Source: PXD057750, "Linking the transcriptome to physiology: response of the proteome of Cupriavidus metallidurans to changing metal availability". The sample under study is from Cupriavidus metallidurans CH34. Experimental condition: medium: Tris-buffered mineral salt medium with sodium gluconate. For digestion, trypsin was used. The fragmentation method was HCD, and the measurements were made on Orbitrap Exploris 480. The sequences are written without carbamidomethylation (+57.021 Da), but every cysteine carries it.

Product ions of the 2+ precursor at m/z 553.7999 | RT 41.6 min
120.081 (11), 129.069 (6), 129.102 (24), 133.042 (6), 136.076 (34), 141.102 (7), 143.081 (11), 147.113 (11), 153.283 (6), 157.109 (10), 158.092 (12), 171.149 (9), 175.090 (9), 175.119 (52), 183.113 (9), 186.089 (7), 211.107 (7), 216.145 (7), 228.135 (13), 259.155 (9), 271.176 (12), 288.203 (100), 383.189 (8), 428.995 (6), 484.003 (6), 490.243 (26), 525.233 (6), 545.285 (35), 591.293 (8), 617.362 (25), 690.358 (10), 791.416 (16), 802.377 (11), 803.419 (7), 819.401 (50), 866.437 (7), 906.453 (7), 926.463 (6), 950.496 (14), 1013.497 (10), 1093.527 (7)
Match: RFADTVEIR - 99%
Precursor error: -2.5 ppm | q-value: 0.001 | Organism: Cupriavidus metallidurans | Order not fixed by the main ion series: A3-D4
Fragment annotation: 120.08 [immonium F], 157.11 [y1-H2O], 158.09 [y1-NH3], 175.12 [y1], 271.18 [y2-NH3], 288.20 [y2], 490.24 [b4], 545.29 [parent-NH3^2], 591.29 [b5], 617.36 [y5], 690.36 [b6], 802.38 [b7-NH3], 803.42 [y7], 819.40 [b7], 950.50 [y8]